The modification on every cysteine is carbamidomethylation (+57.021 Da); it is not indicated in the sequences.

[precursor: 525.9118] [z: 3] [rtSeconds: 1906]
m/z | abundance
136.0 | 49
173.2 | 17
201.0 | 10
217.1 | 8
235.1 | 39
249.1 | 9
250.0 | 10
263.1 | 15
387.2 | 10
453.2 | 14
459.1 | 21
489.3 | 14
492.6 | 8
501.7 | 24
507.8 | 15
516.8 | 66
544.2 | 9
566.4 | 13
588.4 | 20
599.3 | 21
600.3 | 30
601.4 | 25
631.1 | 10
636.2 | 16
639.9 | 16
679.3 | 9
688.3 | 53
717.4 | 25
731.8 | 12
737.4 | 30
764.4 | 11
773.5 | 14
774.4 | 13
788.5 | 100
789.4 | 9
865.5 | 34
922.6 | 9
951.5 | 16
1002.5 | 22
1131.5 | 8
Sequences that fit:
* ISPFEHQTYCQR[+10.0083] (confidence 0.99)
Modified residues: a heavy SILAC label on R12 | Theoretical neutral mass: 1574.7175 Da | Mass error: -2.5 ppm | Share of listed intensity explained: 38% | Cleavages seen: 8 of 11 | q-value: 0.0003 | Precursor neutral mass: 1574.714 Da
Identified fragments: imm. Y = 136.0; a2 = 173.2; b2 = 201.0; y7-H2O 2+ = 492.6; y7 2+ = 501.7; y8 2+ = 566.4; y4 = 636.2; y9 2+ = 639.9; y10-H2O 2+ = 679.3; y10 2+ = 688.3; y11 2+ = 731.8; y5 = 737.4; y6 = 865.5; y7 = 1002.5; y8 = 1131.5

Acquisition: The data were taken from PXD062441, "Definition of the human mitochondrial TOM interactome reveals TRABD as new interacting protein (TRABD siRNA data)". Source species: Homo sapiens. Conditions of this sample: strain: HEK293 Flp-In T-REx; material: whole cell lysate; medium: SILAC DMEM high glucose with 10% dialyzed FBS; time: 72 h after siRNA transfection; silac mix: TRABD siRNA versus non-targeting siRNA. Digestion: trypsin. Fragmentation was carried out by HCD, with Orbitrap Ascend as the instrument. The fragment scans are low resolution (about ±0.5 m/z).